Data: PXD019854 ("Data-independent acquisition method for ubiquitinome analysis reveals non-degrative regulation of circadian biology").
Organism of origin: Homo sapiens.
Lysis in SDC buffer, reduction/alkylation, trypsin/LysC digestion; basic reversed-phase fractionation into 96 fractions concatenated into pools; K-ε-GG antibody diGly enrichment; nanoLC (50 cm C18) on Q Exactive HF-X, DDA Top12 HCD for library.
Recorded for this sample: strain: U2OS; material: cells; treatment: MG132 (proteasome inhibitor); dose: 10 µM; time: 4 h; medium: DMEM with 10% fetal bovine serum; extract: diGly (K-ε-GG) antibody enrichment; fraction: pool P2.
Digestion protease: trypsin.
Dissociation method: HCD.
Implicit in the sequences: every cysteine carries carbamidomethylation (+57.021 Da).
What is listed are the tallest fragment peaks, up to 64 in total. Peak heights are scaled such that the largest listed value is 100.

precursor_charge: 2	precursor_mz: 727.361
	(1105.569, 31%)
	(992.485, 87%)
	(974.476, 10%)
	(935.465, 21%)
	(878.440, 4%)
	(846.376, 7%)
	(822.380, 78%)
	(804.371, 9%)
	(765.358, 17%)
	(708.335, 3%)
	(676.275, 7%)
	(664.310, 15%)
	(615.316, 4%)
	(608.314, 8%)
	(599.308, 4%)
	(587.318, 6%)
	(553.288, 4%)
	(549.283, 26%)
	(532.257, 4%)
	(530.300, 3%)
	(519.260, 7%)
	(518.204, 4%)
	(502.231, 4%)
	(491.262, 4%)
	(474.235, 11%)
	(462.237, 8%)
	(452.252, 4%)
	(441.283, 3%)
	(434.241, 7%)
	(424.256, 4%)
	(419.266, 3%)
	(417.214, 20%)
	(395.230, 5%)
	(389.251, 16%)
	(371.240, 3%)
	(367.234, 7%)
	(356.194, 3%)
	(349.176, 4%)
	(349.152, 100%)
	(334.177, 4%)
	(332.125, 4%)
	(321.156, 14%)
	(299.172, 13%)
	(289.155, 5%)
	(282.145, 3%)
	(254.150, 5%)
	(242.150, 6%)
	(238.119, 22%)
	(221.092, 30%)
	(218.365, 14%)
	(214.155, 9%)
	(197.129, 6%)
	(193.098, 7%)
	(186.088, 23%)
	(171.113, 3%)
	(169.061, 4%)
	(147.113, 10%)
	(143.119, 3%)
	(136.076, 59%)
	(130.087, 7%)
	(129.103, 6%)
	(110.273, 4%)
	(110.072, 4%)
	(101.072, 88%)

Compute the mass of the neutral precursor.
1452.707 Da. Working: subtract the proton mass 1.00728 from the m/z, then multiply by 2.

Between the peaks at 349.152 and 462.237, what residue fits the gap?
The step is 113.085; leucine or isoleucine (L/I) has residue mass 113.084 and matches it.

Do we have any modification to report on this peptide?
Yes, record a diglycine remnant of ubiquitin on K11.

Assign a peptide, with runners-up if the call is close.
YGQLGLGTDCK(gg)K
Posterior probability: 0.99

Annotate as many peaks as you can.
ion	m/z
imm(Q)	101.072
y1-H2O	129.103
y1-NH3	130.087
imm(Y)	136.076
int(LG-CO)	143.119
y1	147.113
int(LG)	171.113
int(GQ)	186.088
a2	193.098
int(QL-CO)	214.155
b2	221.092
int(QL)	242.150
int(GQL)	299.172
a3	321.156
b3-NH3	332.125
b3	349.152
int(GQLG)	356.194
y2-H2O	371.240
y2	389.251
a4	434.241
b4	462.237
a5	491.262
b5-NH3	502.231
int(DCK(gg))	518.204
b5	519.260
y3-NH3	532.257
y3	549.283
y9^2	553.288
y10-H2O^2	608.314
b6-NH3	615.316
y4	664.310
y5	765.358
y6-H2O	804.371
y6	822.380
y7	935.465
y8-H2O	974.476
y8	992.485
y9	1105.569